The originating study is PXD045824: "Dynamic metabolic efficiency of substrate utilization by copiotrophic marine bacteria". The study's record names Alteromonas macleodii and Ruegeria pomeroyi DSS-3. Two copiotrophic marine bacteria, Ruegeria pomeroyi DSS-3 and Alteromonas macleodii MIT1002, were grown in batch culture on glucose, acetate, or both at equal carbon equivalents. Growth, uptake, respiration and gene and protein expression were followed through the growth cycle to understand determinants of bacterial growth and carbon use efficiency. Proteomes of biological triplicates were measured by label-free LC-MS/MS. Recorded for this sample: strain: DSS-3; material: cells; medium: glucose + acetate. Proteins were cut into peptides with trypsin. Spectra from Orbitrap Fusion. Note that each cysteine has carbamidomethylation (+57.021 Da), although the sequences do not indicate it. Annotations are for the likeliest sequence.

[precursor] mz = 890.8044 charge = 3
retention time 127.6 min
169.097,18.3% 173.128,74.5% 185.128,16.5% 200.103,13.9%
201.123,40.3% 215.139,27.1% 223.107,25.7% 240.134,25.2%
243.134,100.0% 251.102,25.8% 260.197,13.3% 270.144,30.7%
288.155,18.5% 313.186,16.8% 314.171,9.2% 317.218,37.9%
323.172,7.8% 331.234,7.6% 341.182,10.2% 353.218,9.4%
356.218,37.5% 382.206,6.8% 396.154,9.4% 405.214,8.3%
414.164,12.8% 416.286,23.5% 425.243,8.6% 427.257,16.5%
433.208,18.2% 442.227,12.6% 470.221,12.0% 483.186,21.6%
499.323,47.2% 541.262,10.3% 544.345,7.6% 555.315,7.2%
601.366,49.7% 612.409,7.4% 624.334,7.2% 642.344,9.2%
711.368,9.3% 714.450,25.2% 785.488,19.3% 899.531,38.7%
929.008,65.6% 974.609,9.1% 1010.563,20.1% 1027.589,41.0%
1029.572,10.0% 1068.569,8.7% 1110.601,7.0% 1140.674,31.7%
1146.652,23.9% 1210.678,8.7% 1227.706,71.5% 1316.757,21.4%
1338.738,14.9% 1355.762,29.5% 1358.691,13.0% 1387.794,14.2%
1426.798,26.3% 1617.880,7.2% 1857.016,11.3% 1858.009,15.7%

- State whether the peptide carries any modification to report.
  No reportable modification.

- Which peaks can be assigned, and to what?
  260.197: y2 +LK; 331.234: y3 +A; 499.323: y5 +PA; 612.409: y6 +L; 974.609: y9 +FSK; 1146.652: y11 +GD; 1316.757: y13 +GL; 1387.794: y14 +A; 1617.880: y16 +TE; 1857.016: y19 +PAA; 929.008: y19(2+); 1110.601: y22(2+) +YSI; 201.123: b2 +SI; 288.155: b3 +S; 270.144: b3-18; 433.208: b4-18; 173.128: a2; 240.134: internal PAA; 341.182: internal PAAT; 353.218: internal IPAA; 396.154: internal SYY-18; 414.164: internal SYY; 470.221: internal PAATE; 541.262: internal PAATEA; 1858.009: y19 13C

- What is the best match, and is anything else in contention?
  SISYYSIPAATEAGLGDFSKLPAALK (almost certain)
Likely co-fragmented peptide: IEIAQSLQNALGQVGIK [z=2] - 243.134: b2; 317.218: y3; 356.218: b3; 416.286: y4; 427.257: b4; 544.345: y5; 555.315: b5; 601.366: y6; 642.344: b6; 714.450: y7; 785.488: y8; 899.531: y9; 1027.589: y10; 1068.569: b10; 1140.674: y11; 1227.706: y12; 1355.762: y13; 1426.798: y14